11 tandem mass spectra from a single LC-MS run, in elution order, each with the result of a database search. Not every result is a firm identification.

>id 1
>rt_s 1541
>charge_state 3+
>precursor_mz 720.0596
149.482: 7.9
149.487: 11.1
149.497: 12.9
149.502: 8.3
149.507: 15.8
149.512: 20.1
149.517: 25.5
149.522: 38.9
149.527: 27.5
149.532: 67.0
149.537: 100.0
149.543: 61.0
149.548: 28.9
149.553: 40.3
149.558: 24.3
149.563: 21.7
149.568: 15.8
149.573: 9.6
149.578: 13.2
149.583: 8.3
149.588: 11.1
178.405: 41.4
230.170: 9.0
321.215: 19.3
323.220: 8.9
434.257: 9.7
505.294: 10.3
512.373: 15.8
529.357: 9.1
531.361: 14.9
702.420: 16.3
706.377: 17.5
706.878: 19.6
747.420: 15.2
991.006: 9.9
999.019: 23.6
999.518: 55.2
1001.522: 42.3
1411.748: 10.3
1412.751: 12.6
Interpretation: not identified

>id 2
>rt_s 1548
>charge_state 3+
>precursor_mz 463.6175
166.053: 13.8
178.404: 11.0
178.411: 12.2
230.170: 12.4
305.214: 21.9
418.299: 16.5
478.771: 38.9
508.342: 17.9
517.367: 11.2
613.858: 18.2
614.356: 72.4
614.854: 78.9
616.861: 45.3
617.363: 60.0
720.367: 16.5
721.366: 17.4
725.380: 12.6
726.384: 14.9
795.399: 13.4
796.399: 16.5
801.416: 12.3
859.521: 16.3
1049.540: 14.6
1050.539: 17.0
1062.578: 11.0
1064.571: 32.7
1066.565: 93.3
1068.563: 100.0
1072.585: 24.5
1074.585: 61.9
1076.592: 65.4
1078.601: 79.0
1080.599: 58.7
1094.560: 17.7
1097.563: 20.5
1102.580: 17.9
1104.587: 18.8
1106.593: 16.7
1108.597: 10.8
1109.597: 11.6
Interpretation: unassigned

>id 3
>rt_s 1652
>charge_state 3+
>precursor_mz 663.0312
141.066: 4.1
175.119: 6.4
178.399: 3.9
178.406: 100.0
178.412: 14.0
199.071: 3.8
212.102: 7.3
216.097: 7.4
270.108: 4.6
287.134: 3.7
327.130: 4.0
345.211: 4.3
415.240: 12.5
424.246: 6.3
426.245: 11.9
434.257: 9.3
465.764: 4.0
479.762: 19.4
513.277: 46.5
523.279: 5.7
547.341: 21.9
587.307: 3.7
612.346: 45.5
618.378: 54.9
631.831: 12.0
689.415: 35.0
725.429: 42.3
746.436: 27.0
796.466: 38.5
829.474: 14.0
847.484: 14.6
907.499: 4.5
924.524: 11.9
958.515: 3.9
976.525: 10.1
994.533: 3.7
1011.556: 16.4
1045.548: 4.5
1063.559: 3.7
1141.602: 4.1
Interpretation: (+304.21)-ELAAGTESQALVSAT(-18.01)PR [80%]; or (+304.21)-ELAAGTESQALVS(-18.01)ATPR [5%]
Assigned peaks for the leading candidate:
175.119 → y_1
426.245 → y_4
513.277 → y_5
612.346 → y_6
725.429 → y_7
796.466 → y_8
924.524 → y_9
1011.556 → y_10
434.257 → b_1
547.341 → b_2
618.378 → b_3
689.415 → b_4
746.436 → b_5
847.484 → b_6
976.525 → b_7
1063.559 → b_8
907.499 → y_9-NH3
994.533 → y_10-NH3
829.474 → b_6-H2O
958.515 → b_7-H2O
1045.548 → b_8-H2O
216.097 → internal SQ
287.134 → internal SQA

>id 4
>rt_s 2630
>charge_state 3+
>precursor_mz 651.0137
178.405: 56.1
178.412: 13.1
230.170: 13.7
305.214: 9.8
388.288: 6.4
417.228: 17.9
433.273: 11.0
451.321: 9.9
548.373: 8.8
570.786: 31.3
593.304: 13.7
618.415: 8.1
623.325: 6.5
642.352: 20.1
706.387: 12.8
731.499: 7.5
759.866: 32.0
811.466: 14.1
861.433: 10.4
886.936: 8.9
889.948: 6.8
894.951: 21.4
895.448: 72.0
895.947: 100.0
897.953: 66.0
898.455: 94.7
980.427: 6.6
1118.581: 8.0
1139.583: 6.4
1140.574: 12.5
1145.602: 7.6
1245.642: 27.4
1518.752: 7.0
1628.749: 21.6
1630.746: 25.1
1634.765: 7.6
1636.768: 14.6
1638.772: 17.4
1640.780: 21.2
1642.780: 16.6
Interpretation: (+304.21)-QC(+57.02)LPSLDLSC(+57.02)K(+304.21) and a sodium ion in place of a proton (+21.982 Da), position not fixed by the fragments [40%]
Assigned peaks:
451.321 → y_1
811.466 → y_4
1245.642 → y_8
623.325 → y_8²⁺
1518.752 → y_10
433.273 → b_1
593.304 → b_2
706.387 → b_3
1140.574 → b_7
305.214 → whole tag

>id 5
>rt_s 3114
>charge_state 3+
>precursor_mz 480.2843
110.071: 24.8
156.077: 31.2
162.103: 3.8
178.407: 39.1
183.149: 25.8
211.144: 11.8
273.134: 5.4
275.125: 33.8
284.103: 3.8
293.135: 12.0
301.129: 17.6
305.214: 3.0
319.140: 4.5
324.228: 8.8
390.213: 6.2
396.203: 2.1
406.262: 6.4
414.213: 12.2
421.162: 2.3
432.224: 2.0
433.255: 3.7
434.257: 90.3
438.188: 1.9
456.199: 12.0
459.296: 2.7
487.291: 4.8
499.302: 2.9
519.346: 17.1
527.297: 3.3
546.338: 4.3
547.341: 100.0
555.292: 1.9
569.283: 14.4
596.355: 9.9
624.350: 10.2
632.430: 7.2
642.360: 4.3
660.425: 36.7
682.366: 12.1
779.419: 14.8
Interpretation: (+304.21)-ELLPLIYHH [99%]
Precursor error: +0.4 ppm
Order not fixed by the main ion series: none
Assigned peaks:
156.077 → y_1
293.135 → y_2
456.199 → y_3
569.283 → y_4
682.366 → y_5
779.419 → y_6
390.213 → y_6²⁺
434.257 → b_1
547.341 → b_2
660.425 → b_3
275.125 → y_2-H2O
438.188 → y_3-H2O
406.262 → a_1
519.346 → a_2
632.430 → a_3
183.149 → internal LP-CO
211.144 → internal LP
273.134 → internal YH-CO
301.129 → internal YH
324.228 → internal LLP
414.213 → internal IYH
487.291 → internal PLIY
527.297 → internal LIYH
624.350 → internal PLIYH
110.071 → immonium H
305.214 → whole tag

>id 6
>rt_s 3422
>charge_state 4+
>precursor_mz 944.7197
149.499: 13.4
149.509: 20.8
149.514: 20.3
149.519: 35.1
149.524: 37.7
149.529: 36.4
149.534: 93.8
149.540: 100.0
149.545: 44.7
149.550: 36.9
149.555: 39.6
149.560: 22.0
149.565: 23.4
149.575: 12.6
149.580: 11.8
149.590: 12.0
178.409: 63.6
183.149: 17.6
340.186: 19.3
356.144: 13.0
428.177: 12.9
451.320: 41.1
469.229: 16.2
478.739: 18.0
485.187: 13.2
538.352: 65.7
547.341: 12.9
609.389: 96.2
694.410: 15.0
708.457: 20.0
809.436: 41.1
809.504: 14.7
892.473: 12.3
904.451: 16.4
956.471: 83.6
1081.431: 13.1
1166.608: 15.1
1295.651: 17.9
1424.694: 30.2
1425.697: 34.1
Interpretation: (+304.21)-ELFDM(+15.99)PLEEPSSSSVPSAPEEEEETVASK(+304.21) selected as M+1 [90%]
Order not fixed by the main ion series: E1-L2, P6-L7, P10-E24
Assigned peaks:
451.320 → y_1
538.352 → y_2
609.389 → y_3
708.457 → y_4
809.504 → y_5
547.341 → b_2
694.410 → b_3
809.436 → b_4
956.471 → b_5
1166.608 → b_7
1295.651 → b_8
1424.694 → b_9
892.473 → b_5-CH4SO
340.186 → internal PLE
356.144 → internal EEP
469.229 → internal PLEE
485.187 → internal PEEE
1425.697 → b_9 isotope

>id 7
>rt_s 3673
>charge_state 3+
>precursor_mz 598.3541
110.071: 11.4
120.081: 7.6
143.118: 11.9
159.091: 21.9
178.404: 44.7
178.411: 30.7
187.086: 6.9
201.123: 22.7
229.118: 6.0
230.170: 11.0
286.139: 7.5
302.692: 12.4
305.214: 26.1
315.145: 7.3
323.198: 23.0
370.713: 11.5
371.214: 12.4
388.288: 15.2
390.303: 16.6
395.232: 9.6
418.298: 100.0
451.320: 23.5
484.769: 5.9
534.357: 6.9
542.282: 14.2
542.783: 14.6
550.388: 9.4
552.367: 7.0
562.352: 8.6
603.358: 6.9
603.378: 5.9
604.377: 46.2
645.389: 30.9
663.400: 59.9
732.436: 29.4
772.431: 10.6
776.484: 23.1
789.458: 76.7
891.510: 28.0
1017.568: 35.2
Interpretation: (+304.21)-IWQGIDIE(-18.01)TK(+304.21) [65%]; or (+304.21)-IWQGIDIET(-18.01)K(+304.21) [25%]
Assigned peaks for the leading candidate:
451.320 → y_1
552.367 → y_2
663.400 → y_3
776.484 → y_4
891.510 → y_5
418.298 → b_1
604.377 → b_2
732.436 → b_3
789.458 → b_4
1017.568 → b_6
534.357 → y_2-H2O
645.389 → y_3-H2O
323.198 → y_3-H2O²⁺
772.431 → b_4-NH3
390.303 → a_1
201.123 → internal ID-CO
229.118 → internal ID
286.139 → internal GID
315.145 → internal WQ
159.091 → immonium W
305.214 → whole tag

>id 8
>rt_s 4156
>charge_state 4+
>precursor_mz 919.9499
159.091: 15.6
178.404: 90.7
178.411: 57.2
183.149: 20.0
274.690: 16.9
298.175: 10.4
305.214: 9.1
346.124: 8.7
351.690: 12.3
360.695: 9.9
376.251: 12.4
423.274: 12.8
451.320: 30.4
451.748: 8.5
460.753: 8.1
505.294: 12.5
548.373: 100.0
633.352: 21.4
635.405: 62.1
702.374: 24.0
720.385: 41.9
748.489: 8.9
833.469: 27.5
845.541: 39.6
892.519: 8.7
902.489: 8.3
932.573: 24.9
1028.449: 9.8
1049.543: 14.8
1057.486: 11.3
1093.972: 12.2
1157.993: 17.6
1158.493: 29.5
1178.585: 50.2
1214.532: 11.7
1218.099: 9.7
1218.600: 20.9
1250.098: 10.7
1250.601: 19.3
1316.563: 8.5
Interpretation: (+304.21)-AEQSISEEPGWEEEEEELM(+15.99)GISPISPK(+304.21) + a sodium ion in place of a proton (+21.982 Da) (site open) [85%]
Assigned peaks:
451.320 → y_1
548.373 → y_2
274.690 → y_2²⁺
635.405 → y_3
748.489 → y_4
845.541 → y_5
423.274 → y_5²⁺
932.573 → y_6
1250.098 → y_19²⁺
376.251 → b_1
505.294 → b_2
633.352 → b_3
720.385 → b_4
833.469 → b_5
1049.543 → b_7
1178.585 → b_8
1218.099 → y_19-CH4SO²⁺
702.374 → b_4-H2O
902.489 → b_6-H2O
298.175 → internal ISP
346.124 → internal SEE
159.091 → immonium W
305.214 → whole tag
1218.600 → y_19-CH4SO²⁺ isotope
1250.601 → y_19²⁺ isotope

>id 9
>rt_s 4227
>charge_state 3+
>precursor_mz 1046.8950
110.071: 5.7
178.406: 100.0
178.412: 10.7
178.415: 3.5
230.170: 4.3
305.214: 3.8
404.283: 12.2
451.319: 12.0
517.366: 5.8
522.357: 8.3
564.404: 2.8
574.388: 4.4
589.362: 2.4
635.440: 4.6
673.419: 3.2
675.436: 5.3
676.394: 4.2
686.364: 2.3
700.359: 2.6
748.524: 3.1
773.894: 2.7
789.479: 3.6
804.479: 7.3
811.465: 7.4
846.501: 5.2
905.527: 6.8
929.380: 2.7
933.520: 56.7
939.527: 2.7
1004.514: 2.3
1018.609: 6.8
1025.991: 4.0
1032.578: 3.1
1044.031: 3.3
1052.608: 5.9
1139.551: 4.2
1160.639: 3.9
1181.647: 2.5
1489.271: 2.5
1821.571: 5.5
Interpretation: (+304.21)-GNLSLGWQLTSQETHELQSC(+57.02)LK(+304.21) selected as M+1 [98%]
Order not fixed by the main ion series: G1-L3, L9-H15, S19-C20
Assigned peaks:
451.319 → y_1
564.404 → y_2
811.465 → y_4
939.527 → y_5
1052.608 → y_6
1181.647 → y_7
589.362 → b_3
676.394 → b_4
789.479 → b_5
846.501 → b_6
1032.578 → b_7
1160.639 → b_8
110.071 → immonium H
305.214 → whole tag

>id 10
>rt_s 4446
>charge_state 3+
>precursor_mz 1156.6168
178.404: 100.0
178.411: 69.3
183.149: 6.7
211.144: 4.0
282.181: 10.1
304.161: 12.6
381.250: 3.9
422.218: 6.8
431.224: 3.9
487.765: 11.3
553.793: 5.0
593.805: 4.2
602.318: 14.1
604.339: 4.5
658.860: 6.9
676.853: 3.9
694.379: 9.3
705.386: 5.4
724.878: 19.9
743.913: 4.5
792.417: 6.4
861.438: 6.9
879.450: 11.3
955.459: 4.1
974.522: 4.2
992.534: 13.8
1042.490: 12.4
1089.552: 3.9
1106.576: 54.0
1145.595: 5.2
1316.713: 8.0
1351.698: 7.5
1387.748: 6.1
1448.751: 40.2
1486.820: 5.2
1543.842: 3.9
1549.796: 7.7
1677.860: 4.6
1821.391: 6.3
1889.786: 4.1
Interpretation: (+304.21)-GAGNTSSLNPLAVGFVQTPPVISSAHIQDER selected as M+1 [99%]
Order not fixed by the main ion series: G1-N4, P10-L11, F15-V16, P20-I22, S24-D29, E30-R31
Assigned peaks:
304.161 → y_2
955.459 → y_8
1042.490 → y_9
1351.698 → y_12
1448.751 → y_13
724.878 → y_13²⁺
1549.796 → y_14
1677.860 → y_15
604.339 → b_4
705.386 → b_5
792.417 → b_6
879.450 → b_7
992.534 → b_8
1106.576 → b_9
1316.713 → b_11
1387.748 → b_12
1486.820 → b_13
1543.842 → b_14
861.438 → b_7-H2O
974.522 → b_8-H2O
1089.552 → b_9-NH3
183.149 → internal PL-CO
211.144 → internal PL
282.181 → internal PLA
381.250 → internal PLAV

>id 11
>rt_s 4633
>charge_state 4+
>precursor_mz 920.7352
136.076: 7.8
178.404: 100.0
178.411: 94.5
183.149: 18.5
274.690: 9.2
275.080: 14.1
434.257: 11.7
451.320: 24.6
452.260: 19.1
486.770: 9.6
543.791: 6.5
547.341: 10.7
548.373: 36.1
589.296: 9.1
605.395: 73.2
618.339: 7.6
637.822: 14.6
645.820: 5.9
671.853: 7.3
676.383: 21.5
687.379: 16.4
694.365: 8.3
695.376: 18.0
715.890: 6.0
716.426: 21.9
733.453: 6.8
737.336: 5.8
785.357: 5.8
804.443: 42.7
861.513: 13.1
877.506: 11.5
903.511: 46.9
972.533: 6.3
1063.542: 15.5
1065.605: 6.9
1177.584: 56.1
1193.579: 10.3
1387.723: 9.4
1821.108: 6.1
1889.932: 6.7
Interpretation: (+304.21)-ELEQVC(+57.02)NPIISGLYQGAGGPGP(+15.99)GGFGAQGPK(+304.21) [60%]; or (+304.21)-ELEQVC(+57.02)NPIISGLYQGAGGP(+15.99)GPGGFGAQGPK(+304.21) [5%]
Assigned peaks for the leading candidate:
451.320 → y_1
548.373 → y_2
274.690 → y_2²⁺
605.395 → y_3
733.453 → y_4
861.513 → y_6
1065.605 → y_8
618.339 → y_10²⁺
695.376 → y_12²⁺
434.257 → b_1
547.341 → b_2
676.383 → b_3
804.443 → b_4
903.511 → b_5
1063.542 → b_6
1177.584 → b_7
1387.723 → b_9
716.426 → y_4-NH3
275.080 → internal C(+57.02)N
136.076 → immonium Y

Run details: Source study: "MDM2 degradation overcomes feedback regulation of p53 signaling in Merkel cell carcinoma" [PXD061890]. Derived from Homo sapiens. Cells lysed in 8 M urea/EPPS, reduced (TCEP), alkylated (iodoacetamide), methanol-chloroform precipitated, trypsin digested, TMT labelled and fractionated; analysed on Orbitrap Fusion Lumos. Peptides were produced with trypsin as the protease. Run on Orbitrap Fusion Lumos, fragmented with HCD.